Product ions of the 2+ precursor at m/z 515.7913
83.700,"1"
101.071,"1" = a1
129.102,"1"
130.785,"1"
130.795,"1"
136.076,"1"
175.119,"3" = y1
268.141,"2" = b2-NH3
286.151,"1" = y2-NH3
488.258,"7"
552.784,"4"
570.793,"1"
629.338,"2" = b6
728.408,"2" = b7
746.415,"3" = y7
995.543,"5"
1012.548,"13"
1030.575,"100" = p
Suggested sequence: QRSSGLVQR
Probability correct: 0.90
Mods: none
Chemical formula: C41H75N17O14
Theoretical neutral mass: 1029.5679 Da
Error: +0.1 ppm
Explained intensity: 76%
Precursor neutral mass: 1029.568 Da

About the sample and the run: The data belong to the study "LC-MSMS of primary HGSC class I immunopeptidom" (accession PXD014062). Sample: Homo sapiens. Recorded for this sample: material: ovarian tumor tissue; clinical group: high-grade serous ovarian carcinoma; extract: MHC class I immunoprecipitated peptides (W6/32). Undigested sample; no protease applied. The spectra were recorded on Q Exactive HF.